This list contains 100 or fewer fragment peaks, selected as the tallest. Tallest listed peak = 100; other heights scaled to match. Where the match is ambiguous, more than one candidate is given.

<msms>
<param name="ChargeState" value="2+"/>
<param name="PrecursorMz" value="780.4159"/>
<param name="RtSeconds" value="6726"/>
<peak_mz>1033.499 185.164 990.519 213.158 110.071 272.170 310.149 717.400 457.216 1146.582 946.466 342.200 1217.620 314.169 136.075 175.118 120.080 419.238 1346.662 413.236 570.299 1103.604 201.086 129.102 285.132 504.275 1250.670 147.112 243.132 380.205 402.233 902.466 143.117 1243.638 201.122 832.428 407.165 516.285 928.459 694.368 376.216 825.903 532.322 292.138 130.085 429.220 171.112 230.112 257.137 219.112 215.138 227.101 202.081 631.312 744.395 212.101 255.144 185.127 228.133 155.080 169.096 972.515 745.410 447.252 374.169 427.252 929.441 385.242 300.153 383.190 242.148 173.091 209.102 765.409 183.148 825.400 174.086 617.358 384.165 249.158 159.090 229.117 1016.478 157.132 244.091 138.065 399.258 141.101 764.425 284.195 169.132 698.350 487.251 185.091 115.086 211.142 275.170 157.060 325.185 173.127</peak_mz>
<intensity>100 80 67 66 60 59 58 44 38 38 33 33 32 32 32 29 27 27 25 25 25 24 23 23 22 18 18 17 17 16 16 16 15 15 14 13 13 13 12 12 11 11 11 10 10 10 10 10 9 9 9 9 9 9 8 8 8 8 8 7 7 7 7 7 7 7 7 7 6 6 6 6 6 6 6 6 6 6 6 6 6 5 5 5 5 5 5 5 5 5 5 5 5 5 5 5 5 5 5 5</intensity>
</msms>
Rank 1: TAHFLPEFLGATQK
Reliability: 99%
PTMs: none | Formula: C73H110N18O20 | Backbone bonds with an ion: 11 of 13 | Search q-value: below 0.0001 | Species: Sparus aurata | Measured neutral mass: 1558.817 Da | Order not shown by the fragments: T1-A2, P6-E7
Peak identities:
- imm H, 110.07
- imm F, 120.08
- y1-18, 129.10
- y1-17, 130.09
- y1, 147.11
- b2-18, 155.08
- b2, 173.09
- internal-GAT-18, 212.10
- internal-GAT, 230.11
- internal-LGA, 242.15
- y2, 275.17
- b3-18, 292.14
- b3, 310.15
- internal-PEF, 374.17
- y3, 376.22
- a4, 429.22
- y4, 447.25
- b4, 457.22
- y5-17, 487.25
- y5, 504.28
- b5, 570.30
- y6, 617.36
- y12^2, 694.37
- b13-18^2, 698.35
- y7, 764.43
- y9-18, 972.52
- y9, 990.52
- y10, 1103.60
- y11, 1250.67
Looks chimeric with: VLEALSNDGQLFPR/2 at m/z 779.91, with y1 175.12, b2 213.16, y2 272.17, b3 342.20, b4 413.24, y3 419.24, y4 532.32, y6 717.40, y7 832.43, y8 946.47, y9 1033.50, y10 1146.58, y11 1217.62, y12 1346.66

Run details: The sample derives from Sparus aurata. Sample details: material: skin mucus; treatment: hypoxia. Cleaved with trypsin. Data acquired on Q Exactive.